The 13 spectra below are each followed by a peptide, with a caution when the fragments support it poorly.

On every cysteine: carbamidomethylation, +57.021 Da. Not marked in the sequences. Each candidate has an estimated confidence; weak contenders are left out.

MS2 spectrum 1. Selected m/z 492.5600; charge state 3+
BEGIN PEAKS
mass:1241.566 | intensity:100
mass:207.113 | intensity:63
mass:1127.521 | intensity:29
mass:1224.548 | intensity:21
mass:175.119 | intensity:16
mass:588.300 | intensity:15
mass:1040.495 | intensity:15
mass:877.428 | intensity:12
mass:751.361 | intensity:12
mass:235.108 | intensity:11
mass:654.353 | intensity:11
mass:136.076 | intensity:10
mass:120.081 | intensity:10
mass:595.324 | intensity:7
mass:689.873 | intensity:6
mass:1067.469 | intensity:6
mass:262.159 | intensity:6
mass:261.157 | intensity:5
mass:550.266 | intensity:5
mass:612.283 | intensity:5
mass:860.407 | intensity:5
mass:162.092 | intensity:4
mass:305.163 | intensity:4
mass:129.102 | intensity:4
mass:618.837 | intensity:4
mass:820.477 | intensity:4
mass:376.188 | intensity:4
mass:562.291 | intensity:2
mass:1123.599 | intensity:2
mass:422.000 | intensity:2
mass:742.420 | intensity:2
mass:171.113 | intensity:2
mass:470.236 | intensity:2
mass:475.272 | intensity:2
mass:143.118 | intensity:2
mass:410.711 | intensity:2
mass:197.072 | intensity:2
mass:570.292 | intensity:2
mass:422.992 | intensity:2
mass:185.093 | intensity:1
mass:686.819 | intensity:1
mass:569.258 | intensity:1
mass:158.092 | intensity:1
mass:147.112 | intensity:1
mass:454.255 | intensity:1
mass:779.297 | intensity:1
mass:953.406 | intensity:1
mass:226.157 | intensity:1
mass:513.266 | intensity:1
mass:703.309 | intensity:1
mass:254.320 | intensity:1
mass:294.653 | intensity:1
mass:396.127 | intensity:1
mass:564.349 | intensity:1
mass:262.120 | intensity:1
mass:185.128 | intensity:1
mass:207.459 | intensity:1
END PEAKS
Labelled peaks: 175.119 (y1), 550.266 (y4), 410.711 (y7^2+), 877.428 (y8), 1040.495 (y9), 1127.521 (y10), 1241.566 (y11), 235.108 (b2), 158.092 (y1-NH3), 860.407 (y8-NH3), 1224.548 (y11-NH3), 612.283 (y11-H2O^2+), 207.113 (a2), 262.120 (internal FN), 120.081 (immonium F), 136.076 (immonium Y)
Candidate: SFNSYGGGRPYN[+0.9840]R
Reliability: 98%
PTMs: deamidation on N12 | Share of listed intensity explained: 70%

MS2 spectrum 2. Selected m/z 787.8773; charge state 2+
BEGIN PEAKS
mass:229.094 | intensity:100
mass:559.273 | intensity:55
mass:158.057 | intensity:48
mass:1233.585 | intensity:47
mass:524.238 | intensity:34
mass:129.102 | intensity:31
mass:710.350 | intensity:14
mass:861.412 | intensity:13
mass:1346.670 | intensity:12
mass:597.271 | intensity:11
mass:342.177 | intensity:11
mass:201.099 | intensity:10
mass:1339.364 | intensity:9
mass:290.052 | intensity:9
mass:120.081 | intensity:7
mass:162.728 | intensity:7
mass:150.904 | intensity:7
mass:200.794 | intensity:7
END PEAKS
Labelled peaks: 524.238 (y4), 861.412 (y7), 1233.585 (y11), 1346.670 (y12), 158.057 (b2), 229.094 (b3), 342.177 (b4), 597.271 (b7-H2O), 201.099 (a3), 120.081 (immonium F)
Candidate: [+43.0058]-GGAIDTGVHSIKFDD
Reliability: 40%
Next best: something unlisted [60%]

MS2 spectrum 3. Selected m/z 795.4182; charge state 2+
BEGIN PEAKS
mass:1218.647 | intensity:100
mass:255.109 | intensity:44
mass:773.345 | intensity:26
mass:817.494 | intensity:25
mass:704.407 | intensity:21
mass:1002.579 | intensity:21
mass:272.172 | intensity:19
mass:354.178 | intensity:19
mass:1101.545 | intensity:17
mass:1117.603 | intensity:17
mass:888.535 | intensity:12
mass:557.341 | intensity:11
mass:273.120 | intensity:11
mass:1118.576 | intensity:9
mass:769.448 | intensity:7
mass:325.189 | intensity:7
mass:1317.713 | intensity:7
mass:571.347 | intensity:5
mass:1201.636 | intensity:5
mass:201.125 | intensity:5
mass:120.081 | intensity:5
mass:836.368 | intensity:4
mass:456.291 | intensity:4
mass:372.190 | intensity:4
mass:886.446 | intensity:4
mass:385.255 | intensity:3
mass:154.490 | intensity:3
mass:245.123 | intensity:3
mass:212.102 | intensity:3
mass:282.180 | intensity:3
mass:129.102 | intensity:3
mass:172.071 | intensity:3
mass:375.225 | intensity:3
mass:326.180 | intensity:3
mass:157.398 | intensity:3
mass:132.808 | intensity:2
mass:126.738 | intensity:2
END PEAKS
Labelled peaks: 272.172 (y2), 385.255 (y3), 456.291 (y4), 557.341 (y5), 704.407 (y6), 817.494 (y7), 888.535 (y8), 1002.579 (y9), 1117.603 (y10), 1218.647 (y11), 1317.713 (y12), 172.071 (b2), 273.120 (b3), 372.190 (b4), 773.345 (b8), 1201.636 (y11-NH3), 255.109 (b3-H2O), 354.178 (b4-H2O), 245.123 (a3), 201.125 (internal TV), 282.180 (internal ALP), 120.081 (immonium F)
Candidate: [+43.0058]-GATVTDNAIFTALPR
Reliability: 85%
Next best: something unlisted [15%]
PTMs: carbamylation on the N-terminus | Share of listed intensity explained: 83%

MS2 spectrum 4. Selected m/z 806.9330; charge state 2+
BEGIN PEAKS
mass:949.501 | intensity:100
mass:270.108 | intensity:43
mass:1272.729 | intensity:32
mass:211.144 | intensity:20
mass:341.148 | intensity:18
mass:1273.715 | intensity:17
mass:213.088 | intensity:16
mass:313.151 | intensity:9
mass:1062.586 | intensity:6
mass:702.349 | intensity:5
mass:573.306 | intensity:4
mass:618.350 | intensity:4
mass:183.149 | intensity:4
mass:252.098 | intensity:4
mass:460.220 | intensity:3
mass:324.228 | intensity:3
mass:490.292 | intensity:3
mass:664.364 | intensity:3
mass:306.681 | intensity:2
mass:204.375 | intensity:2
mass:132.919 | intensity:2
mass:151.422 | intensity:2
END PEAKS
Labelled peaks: 490.292 (y4), 618.350 (y6), 949.501 (y9), 1062.586 (y10), 1272.729 (y12), 213.088 (b2), 270.108 (b3), 341.148 (b4), 664.364 (b7), 252.098 (b3-H2O), 313.151 (a4), 183.149 (internal PL-CO), 211.144 (internal PL), 324.228 (internal PLI), 460.220 (internal PFSGA), 573.306 (internal PFSGAL)
Candidate: DPGAPLIPFSGALETK
Reliability: 90%
PTMs: none | Share of listed intensity explained: 90%

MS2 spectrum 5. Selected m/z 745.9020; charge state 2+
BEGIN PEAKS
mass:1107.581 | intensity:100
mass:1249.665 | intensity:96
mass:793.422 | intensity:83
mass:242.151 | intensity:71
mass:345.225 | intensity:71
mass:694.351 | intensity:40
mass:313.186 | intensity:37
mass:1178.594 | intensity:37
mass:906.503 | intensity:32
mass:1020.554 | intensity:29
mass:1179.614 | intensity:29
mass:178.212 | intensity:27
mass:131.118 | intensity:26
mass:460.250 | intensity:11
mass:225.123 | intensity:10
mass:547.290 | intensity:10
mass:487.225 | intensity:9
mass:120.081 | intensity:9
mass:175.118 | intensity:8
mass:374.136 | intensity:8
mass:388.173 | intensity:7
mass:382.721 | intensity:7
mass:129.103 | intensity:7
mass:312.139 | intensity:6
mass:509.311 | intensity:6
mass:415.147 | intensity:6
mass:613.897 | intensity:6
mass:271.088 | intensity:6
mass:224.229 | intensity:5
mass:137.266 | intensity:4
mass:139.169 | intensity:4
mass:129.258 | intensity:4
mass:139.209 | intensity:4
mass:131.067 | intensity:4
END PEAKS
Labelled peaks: 175.118 (y1), 345.225 (y3), 460.250 (y4), 547.290 (y5), 694.351 (y6), 793.422 (y7), 906.503 (y8), 1020.554 (y9), 1107.581 (y10), 1178.594 (y11), 1249.665 (y12), 242.151 (b2), 313.186 (b3), 225.123 (b2-NH3), 120.081 (immonium F)
Candidate: LQAASNIVFSN[+0.9840]GLR
Reliability: 99%
PTMs: deamidation on N11 | Share of listed intensity explained: 78% | Species: Trichoplusia ni

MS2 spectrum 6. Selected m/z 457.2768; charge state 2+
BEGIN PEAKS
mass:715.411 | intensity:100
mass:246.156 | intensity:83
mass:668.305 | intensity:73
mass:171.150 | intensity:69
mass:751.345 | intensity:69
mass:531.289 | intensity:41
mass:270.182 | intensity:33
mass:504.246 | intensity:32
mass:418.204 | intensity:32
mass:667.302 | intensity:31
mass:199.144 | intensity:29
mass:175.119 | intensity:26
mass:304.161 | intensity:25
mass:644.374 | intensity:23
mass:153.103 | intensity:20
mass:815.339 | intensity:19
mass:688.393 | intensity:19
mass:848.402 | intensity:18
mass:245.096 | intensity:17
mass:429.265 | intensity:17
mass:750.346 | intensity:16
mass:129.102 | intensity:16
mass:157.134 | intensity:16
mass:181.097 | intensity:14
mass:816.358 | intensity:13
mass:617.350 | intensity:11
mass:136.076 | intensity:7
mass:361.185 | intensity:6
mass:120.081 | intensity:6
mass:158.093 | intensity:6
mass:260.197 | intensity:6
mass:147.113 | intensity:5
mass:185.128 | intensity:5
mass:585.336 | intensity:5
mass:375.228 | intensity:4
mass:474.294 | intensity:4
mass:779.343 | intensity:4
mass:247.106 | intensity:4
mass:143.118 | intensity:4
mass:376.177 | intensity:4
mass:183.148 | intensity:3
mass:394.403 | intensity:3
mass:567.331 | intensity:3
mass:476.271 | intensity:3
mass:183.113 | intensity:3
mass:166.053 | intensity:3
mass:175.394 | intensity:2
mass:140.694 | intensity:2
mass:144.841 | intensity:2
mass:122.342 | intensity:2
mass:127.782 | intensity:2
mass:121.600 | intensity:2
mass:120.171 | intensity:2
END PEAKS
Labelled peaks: 175.119 (y1), 246.156 (y2), 361.185 (y3), 418.204 (y4), 531.289 (y5), 644.374 (y6), 715.411 (y7), 199.144 (b2), 270.182 (b3), 158.093 (y1-NH3), 171.150 (a2), 157.134 (internal AL-CO), 185.128 (internal AL)
Candidate: VVALLGN[+0.9840]AR
Reliability: 99%
PTMs: deamidation on N7 | Share of listed intensity explained: 49% | Species: Trichoplusia ni

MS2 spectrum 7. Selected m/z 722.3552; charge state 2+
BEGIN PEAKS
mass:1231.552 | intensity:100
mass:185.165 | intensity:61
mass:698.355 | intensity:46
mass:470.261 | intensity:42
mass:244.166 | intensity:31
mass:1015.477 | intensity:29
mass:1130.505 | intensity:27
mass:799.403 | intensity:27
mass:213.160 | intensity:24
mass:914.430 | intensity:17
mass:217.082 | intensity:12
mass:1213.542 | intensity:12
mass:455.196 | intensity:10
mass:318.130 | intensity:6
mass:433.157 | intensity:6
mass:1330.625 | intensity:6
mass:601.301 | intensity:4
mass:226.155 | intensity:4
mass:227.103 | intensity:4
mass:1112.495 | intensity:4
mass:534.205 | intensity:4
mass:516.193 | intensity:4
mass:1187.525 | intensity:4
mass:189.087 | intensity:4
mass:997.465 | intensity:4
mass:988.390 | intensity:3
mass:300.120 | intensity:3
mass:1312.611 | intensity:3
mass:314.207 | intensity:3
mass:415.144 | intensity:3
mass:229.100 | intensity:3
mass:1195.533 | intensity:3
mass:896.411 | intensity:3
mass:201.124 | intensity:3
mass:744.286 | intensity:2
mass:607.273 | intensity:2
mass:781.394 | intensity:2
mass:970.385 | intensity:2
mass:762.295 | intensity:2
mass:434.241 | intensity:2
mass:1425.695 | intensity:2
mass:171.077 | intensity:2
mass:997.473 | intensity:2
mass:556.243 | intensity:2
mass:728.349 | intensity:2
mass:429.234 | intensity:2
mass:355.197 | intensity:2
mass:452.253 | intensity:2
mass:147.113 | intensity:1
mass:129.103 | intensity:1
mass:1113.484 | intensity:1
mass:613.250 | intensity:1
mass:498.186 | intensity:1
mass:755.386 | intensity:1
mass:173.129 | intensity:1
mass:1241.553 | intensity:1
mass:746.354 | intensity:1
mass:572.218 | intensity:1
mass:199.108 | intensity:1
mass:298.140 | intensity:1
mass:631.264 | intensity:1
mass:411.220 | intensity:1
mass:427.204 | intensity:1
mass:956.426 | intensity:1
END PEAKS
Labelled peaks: 147.113 (y1), 244.166 (y2), 470.261 (y4), 601.301 (y5), 698.355 (y6), 799.403 (y7), 914.430 (y8), 1015.477 (y9), 1130.505 (y10), 1231.552 (y11), 1330.625 (y12), 213.160 (b2), 314.207 (b3), 429.234 (b4), 746.354 (b7), 129.103 (y1-H2O), 226.155 (y2-H2O), 355.197 (y3-H2O), 452.253 (y4-H2O), 781.394 (y7-H2O), 896.411 (y8-H2O), 997.465 (y9-H2O), 1112.495 (y10-H2O), 1113.484 (y10-NH3), 1213.542 (y11-H2O), 607.273 (y11-H2O^2+), 1312.611 (y12-H2O), 411.220 (b4-H2O), 728.349 (b7-H2O), 185.165 (a2), 173.129 (internal VT-CO), 189.087 (internal TD-CO), 199.108 (internal TP), 201.124 (internal VT), 217.082 (internal TD), 227.103 (internal PE), 229.100 (internal PM), 300.120 (internal TDT-H2O), 318.130 (internal TDT), 427.204 (internal TPMP), 433.157 (internal TDTD), 455.196 (internal PMPE)
Candidate: LVTDTDTPMPEPK
Reliability: 99%
PTMs: none | Share of listed intensity explained: 92% | Species: Trichoplusia ni

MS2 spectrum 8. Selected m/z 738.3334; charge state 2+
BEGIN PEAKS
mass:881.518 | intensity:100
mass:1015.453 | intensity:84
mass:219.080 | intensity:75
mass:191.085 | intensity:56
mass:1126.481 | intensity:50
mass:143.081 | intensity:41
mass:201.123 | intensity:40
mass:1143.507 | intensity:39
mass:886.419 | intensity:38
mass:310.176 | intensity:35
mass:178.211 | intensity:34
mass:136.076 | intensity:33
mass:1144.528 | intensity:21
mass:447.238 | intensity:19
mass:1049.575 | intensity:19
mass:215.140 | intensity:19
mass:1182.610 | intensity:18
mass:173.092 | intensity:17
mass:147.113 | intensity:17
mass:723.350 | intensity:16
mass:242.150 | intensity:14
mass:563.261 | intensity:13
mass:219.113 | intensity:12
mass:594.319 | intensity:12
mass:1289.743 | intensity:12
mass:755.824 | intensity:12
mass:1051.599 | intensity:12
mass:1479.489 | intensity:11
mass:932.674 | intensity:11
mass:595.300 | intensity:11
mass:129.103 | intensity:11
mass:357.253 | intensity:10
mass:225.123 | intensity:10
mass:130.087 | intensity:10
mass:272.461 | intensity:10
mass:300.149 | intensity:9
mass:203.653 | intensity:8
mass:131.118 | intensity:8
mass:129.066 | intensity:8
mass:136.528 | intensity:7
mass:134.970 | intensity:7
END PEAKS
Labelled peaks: 147.113 (y1), 310.176 (y2), 447.238 (y3), 723.350 (y5), 886.419 (y6), 1015.453 (y7), 1143.507 (y8), 219.080 (b2), 129.103 (y1-H2O), 130.087 (y1-NH3), 1126.481 (y8-NH3), 563.261 (y8-H2O^2+), 191.085 (a2), 242.150 (internal LQ), 136.076 (immonium Y)
Candidate: SMLQEYEFHYK with an M+1 precursor
Reliability: 90%
PTMs: none | Share of listed intensity explained: 52% | Species: Trichoplusia ni

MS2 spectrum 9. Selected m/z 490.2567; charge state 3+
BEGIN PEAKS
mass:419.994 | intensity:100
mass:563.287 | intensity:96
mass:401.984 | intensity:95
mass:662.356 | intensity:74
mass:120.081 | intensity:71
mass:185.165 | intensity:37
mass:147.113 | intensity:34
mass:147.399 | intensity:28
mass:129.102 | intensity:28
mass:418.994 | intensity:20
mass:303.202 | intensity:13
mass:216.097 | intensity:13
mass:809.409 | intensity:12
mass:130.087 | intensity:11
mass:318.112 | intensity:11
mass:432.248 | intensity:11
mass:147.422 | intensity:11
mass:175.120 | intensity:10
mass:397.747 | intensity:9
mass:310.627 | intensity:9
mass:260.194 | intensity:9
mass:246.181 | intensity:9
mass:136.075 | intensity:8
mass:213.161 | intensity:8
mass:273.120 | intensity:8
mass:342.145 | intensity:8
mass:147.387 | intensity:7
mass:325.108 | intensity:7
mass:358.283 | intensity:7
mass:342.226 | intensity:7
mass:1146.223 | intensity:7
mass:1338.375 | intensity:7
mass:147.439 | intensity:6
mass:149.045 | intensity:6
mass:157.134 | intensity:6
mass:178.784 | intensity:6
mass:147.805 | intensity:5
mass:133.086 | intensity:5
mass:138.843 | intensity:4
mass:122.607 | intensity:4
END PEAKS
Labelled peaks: 147.113 (y1), 246.181 (y2), 303.202 (y3), 432.248 (y4), 563.287 (y5), 662.356 (y6), 213.161 (b2), 129.102 (y1-H2O), 130.087 (y1-NH3), 185.165 (a2), 216.097 (internal SQ), 273.120 (internal SQG), 318.112 (internal MEG), 120.081 (immonium F)
Candidate: LVSQGSSFVMEGVK with an M+1 precursor
Reliability: 99%
PTMs: none | Share of listed intensity explained: 51%

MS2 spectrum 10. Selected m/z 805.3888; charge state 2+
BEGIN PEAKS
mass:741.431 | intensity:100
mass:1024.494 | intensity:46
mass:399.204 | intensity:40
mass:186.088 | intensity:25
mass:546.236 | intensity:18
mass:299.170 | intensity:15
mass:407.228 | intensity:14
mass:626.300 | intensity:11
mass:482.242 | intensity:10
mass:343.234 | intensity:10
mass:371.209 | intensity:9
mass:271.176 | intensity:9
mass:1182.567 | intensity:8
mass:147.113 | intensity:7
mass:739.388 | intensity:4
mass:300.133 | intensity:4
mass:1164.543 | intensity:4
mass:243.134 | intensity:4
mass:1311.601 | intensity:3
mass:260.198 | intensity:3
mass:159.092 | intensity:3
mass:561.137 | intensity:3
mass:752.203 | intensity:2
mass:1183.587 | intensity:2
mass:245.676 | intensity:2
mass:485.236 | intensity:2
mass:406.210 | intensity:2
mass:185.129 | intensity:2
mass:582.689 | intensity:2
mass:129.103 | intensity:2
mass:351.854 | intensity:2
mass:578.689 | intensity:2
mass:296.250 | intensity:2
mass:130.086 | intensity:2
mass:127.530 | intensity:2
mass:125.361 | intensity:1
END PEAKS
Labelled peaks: 147.113 (y1), 406.210 (y4), 626.300 (y6), 739.388 (y7), 1024.494 (y10), 1182.567 (y12), 1311.601 (y13), 186.088 (b2), 299.170 (b3), 485.236 (b5), 129.103 (y1-H2O), 130.086 (y1-NH3), 1164.543 (y12-H2O), 271.176 (a3), 399.204 (internal PGMI)
Candidate: [+43.0058]-AALEGTPGMIGYGMAK
Reliability: 85%
Next best: something unlisted [15%]
PTMs: carbamylation on the N-terminus | Share of listed intensity explained: 48%

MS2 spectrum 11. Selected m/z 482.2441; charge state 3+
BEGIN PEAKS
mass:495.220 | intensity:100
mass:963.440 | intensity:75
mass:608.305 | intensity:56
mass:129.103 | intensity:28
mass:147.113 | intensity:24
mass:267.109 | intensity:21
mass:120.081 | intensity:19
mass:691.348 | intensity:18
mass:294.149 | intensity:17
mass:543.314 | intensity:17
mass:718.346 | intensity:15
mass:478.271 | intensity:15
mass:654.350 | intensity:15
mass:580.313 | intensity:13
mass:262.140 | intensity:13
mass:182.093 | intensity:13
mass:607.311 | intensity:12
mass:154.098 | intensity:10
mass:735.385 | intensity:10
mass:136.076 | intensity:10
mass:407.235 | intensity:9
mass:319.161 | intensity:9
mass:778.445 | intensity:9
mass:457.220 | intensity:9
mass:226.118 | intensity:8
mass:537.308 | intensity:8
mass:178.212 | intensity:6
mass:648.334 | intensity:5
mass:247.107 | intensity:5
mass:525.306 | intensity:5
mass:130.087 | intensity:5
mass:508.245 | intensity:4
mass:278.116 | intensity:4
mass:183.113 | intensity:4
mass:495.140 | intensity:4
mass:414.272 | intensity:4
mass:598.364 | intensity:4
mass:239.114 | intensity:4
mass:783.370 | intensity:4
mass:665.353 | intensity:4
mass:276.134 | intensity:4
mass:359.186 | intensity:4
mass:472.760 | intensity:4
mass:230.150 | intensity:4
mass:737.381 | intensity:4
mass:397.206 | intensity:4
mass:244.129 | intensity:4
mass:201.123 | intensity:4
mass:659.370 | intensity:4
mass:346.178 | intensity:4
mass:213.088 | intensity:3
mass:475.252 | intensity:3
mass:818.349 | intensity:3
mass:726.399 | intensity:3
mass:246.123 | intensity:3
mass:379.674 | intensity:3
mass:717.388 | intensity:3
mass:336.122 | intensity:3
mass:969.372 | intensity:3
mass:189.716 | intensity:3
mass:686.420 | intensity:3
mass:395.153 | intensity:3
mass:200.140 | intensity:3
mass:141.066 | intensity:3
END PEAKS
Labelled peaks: 147.113 (y1), 294.149 (y2), 407.235 (y3), 478.271 (y4), 607.311 (y5), 475.252 (y8^2+), 267.109 (b2), 495.220 (b4), 608.305 (b5), 129.103 (y1-H2O), 130.087 (y1-NH3), 230.150 (y2-CH4SO), 414.272 (y4-CH4SO), 543.314 (y5-CH4SO), 718.346 (y6-NH3), 359.186 (y6-H2O^2+), 580.313 (y10-H2O^2+), 691.348 (b6-H2O), 346.178 (b6-H2O^2+), 239.114 (a2)
Candidate: HELDITQEALM[+15.9949]K with an M+1 precursor
Reliability: 99%
PTMs: oxidation on M11 | Share of listed intensity explained: 53% | Species: Trichoplusia ni

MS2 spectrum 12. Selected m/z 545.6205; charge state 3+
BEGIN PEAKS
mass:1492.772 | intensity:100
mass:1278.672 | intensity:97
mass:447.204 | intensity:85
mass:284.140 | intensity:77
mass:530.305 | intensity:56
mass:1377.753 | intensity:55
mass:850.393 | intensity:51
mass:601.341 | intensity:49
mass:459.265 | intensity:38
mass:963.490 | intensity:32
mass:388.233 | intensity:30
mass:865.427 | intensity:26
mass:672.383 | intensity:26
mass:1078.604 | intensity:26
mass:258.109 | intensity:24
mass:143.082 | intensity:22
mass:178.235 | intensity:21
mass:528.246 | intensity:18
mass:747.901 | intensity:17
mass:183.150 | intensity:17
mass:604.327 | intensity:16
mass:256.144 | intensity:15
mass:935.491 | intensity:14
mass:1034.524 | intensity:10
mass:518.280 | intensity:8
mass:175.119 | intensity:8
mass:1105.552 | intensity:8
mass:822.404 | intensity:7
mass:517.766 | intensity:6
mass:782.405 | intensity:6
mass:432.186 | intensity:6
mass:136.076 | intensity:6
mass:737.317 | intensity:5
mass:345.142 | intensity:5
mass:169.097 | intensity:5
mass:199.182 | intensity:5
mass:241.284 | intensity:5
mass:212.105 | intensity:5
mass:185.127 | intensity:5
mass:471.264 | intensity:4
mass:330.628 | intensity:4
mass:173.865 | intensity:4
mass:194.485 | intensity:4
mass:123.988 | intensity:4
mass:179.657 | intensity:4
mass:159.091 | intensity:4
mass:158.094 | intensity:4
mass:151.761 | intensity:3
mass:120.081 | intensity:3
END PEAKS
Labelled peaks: 175.119 (y1), 388.233 (y4), 459.265 (y5), 530.305 (y6), 601.341 (y7), 672.383 (y8), 604.327 (y13^2+), 1278.672 (y14), 1377.753 (y15), 1492.772 (y16), 782.405 (y17^2+), 143.082 (b2), 258.109 (b3), 737.317 (b8), 850.393 (b9), 963.490 (b10), 1034.524 (b11), 1105.552 (b12), 158.094 (y1-NH3), 822.404 (a9), 185.127 (internal AL)
Candidate: AADVAESALLAAAAAAAR, carrying a sodium ion in place of a proton (+21.982 Da) at an undetermined site
Reliability: 90%
Species: Trichoplusia ni

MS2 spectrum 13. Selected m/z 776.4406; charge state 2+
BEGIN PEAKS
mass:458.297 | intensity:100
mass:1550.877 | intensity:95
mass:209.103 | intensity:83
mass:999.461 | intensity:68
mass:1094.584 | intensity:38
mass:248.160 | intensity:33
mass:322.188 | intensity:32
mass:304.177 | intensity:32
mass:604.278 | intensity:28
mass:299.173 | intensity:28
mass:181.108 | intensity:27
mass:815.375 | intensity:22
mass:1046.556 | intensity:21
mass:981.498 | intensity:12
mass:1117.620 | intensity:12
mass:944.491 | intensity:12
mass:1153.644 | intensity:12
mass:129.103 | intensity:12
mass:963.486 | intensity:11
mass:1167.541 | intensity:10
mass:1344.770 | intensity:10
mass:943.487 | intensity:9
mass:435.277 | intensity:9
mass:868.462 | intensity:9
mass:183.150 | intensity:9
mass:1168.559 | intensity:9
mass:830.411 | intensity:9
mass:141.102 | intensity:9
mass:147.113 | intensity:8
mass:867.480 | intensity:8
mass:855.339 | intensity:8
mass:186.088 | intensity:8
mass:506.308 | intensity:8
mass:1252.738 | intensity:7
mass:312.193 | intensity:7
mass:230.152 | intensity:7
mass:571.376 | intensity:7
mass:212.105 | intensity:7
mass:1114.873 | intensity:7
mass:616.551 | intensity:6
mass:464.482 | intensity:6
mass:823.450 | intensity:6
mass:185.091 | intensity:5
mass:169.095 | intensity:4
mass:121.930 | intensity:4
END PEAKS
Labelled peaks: 147.113 (y1), 248.160 (y2), 458.297 (y4), 571.376 (y5), 1117.620 (y11), 209.103 (b2), 322.188 (b3), 435.277 (b4), 506.308 (b5), 981.498 (b10), 1094.584 (b11), 129.103 (y1-H2O), 230.152 (y2-H2O), 304.177 (b3-H2O), 963.486 (b10-H2O), 181.108 (a2), 312.193 (internal PIT)
Candidate: HAILATN[+0.9840]TSAIPITK
Reliability: 55%
Next best: something unlisted [45%]

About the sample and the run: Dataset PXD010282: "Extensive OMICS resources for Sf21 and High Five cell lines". Species in the dataset: Spodoptera frugiperda and Trichoplusia ni. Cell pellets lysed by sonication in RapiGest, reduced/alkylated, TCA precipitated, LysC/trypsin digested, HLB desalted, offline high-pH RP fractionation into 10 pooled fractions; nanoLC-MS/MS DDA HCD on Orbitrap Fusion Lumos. The protein sample was treated with trypsin for digestion. Peaks come from MaxQuant's processed lists, in which most multiply charged fragments are given as 1+.